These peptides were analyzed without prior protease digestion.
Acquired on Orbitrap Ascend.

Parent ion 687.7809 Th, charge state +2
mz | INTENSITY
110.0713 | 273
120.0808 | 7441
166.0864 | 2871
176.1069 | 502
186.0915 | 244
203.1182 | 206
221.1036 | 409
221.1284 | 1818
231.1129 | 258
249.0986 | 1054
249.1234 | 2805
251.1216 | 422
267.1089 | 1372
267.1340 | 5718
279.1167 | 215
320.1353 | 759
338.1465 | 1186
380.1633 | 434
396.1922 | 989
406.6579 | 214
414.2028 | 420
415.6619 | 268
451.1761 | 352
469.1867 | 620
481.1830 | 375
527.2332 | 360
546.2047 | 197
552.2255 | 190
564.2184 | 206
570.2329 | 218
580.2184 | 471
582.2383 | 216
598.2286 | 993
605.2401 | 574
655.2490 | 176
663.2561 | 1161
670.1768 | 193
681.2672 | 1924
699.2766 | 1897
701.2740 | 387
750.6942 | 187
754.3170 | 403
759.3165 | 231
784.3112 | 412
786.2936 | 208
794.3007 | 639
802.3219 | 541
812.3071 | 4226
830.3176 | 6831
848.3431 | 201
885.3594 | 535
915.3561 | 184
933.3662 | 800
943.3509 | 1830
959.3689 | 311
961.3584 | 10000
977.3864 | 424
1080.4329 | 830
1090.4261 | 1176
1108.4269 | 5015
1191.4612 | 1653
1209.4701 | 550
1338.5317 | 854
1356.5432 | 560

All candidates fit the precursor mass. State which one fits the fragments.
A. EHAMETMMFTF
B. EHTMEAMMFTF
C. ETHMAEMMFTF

The answer is EHAMETMMFTF, option A.

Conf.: very strong, 99%
Peak labels: 110.0713 = immonium H, 120.0808 = immonium F, 166.0864 = y1, 249.0986 = b2-H2O, 249.1234 = y2-H2O, 251.1216 = int(MF-CO), 267.1089 = b2, 267.1340 = y2, 279.1167 = int(MF), 320.1353 = b3-H2O, 338.1465 = b3, 380.1633 = int(MFT), 396.1922 = y3-H2O, 406.6579 = b7-H2O^2, 414.2028 = y3, 415.6619 = b7^2, 451.1761 = b4-H2O, 469.1867 = b4, 481.1830 = b8^2, 527.2332 = y4-H2O, 570.2329 = a5, 580.2184 = b5-H2O, 598.2286 = b5, 605.2401 = b10^2, 681.2672 = b6-H2O, 699.2766 = b6, 759.3165 = y6-H2O, 802.3219 = a7, 812.3071 = b7-H2O, 830.3176 = b7, 933.3662 = a8, 943.3509 = b8-H2O, 961.3584 = b8, 1080.4329 = a9, 1090.4261 = b9-H2O, 1108.4269 = b9, 1191.4612 = b10-H2O, 1209.4701 = b10